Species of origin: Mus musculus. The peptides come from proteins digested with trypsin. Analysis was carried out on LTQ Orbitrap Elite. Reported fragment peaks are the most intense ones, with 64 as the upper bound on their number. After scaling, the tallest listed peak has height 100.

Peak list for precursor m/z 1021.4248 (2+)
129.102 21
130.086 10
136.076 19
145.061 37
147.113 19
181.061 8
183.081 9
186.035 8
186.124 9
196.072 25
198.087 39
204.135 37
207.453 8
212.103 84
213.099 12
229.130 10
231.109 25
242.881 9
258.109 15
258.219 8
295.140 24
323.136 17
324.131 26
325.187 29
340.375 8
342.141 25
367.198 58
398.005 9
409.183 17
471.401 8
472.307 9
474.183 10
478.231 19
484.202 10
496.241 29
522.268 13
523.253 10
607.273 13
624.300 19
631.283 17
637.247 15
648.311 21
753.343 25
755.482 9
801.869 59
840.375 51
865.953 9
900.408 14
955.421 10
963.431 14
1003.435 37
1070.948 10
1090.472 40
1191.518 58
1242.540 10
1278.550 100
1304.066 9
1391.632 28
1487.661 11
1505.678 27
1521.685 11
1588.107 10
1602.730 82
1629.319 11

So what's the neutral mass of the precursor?
Neutral mass: 2040.835 Da; formula: (m/z − 1.00728) × 2.

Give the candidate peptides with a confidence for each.
GSS[+79.9663]QPNLSTSYSEQEYGK 95%

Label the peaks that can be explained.
m/z 147.11: y_1
m/z 204.14: y_2
m/z 367.20: y_3
m/z 496.24: y_4
m/z 624.30: y_5
m/z 753.34: y_6
m/z 840.38: y_7
m/z 1003.44: y_8
m/z 1090.47: y_9
m/z 1191.52: y_10
m/z 1278.55: y_11
m/z 1391.63: y_12
m/z 1505.68: y_13
m/z 1602.73: y_14
m/z 801.87: y_14^2
m/z 145.06: b_2
m/z 129.10: y_1-H2O
m/z 130.09: y_1-NH3
m/z 186.12: y_2-H2O
m/z 478.23: y_4-H2O
m/z 607.27: y_5-NH3
m/z 1487.66: y_13-H2O
m/z 900.41: y_16-H3PO4^2
m/z 342.14: b_4-H3PO4
m/z 212.10: int(PN)
m/z 258.11: int(EQ)
m/z 325.19: int(PNL)
m/z 474.18: int(SEQE)
m/z 136.08: Y immonium

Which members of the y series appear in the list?
y1, y2, y3, y4, y5, y6, y7, y8, y9, y10, y11, y12, y13 and y14.